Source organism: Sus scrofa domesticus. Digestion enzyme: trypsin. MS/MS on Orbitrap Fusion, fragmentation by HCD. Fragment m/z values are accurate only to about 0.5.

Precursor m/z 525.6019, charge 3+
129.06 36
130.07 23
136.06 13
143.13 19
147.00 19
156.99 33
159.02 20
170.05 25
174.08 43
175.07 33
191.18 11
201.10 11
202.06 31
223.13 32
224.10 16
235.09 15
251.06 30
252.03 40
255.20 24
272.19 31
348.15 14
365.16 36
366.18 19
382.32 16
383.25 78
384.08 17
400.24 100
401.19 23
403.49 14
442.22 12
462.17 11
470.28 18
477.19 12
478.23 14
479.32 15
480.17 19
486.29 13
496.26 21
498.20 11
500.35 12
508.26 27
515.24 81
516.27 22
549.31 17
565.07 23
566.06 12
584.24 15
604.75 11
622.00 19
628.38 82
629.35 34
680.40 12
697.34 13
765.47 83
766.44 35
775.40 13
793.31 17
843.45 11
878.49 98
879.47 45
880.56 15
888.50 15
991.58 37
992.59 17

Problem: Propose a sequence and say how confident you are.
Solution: NSMNHIIHIDQPR [0.99]

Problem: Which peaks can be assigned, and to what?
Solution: 400.24 (y3) | 878.49 (y7) | 765.47 (y6) | 628.38 (y5) | 515.24 (y4) | 383.25 (y6 2+) | 879.47 (y7 iso1) | 174.08 (a2) | 991.58 (y8) | 766.44 (y6 iso1) | 629.35 (y5 iso1) | 202.06 (b2) | 272.19 (y2) | 255.20 (y2-NH3) | 401.19 (y3 iso1) | 565.07 (y9 2+) | 516.27 (y4 iso1) | 496.26 (y8 2+) | 622.00 (y10 2+) | 992.59 (y8 iso1) | 584.24 (b5) | 697.34 (b6) | 498.20 (y4-NH3)

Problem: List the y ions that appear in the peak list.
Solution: y2, y3, y4, y5, y6, y7, y8, y9 and y10.

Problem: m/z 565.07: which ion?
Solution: At m/z 565.07: y9 2+, corresponding to the last 9 residues (HIIHIDQPR), charge 2+.

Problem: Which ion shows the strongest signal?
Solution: At m/z 400.24: y3, corresponding to the last 3 residues (QPR), charge 1+.